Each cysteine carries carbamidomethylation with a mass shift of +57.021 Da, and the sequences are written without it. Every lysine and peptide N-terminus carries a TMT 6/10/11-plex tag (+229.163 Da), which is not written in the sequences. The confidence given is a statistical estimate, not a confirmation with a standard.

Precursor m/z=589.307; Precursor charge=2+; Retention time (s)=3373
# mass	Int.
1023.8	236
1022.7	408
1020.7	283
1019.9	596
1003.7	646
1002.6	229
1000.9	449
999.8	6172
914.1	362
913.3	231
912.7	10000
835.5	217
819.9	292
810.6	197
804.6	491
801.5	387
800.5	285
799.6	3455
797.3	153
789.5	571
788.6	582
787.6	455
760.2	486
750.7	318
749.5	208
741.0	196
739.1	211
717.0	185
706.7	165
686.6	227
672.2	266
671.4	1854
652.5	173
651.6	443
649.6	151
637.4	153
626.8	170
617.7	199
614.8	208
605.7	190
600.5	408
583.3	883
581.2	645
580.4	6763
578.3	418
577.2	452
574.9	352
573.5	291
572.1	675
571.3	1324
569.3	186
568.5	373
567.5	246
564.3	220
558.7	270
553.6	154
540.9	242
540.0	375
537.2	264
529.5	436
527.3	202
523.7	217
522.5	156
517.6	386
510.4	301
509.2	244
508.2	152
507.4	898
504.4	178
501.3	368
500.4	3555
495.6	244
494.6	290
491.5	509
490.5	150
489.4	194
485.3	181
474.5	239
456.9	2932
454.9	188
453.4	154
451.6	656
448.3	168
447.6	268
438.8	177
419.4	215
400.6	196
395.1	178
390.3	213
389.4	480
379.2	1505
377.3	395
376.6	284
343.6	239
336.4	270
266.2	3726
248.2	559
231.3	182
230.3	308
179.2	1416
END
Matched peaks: b7 (912.7) | prec-H2O²⁺ (580.4) | b8 (999.8) | y2 (266.2) | b6 (799.6) | b5 (671.4) | y3 (379.2) | y1 (179.2) | y4 (507.4) | y2-H2O (248.2) | b8 13C (1000.9) | b3 (529.5) | b4 (600.5) | b6 13C (800.5) | b5 13C (672.2) | y8 (835.5) | y4 13C (508.2)
Putative peptide: LGEAAQLSC - very strong
PTMs: only the fixed ones; Formula: C46[13C]4H85N12[15N]O17S; Calculated monoisotopic mass: 1176.6012 Da; Intensity explained: 55%; Taxon: Mus musculus; Cleavage: one end was not made by the enzyme; Residues the ladder does not order: G2-E3

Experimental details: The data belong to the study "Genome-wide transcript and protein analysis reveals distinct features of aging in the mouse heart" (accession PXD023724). Species: Mus musculus. Conditions of this sample: strain: Diversity Outbred; material: heart; mixed in run: 10 mice of ages 6, 12 and 18 months, both sexes. Protein digestion was performed with trypsin. Run on Orbitrap Fusion, fragmented with CID. MS2 resolution: low (0.5 m/z tolerance).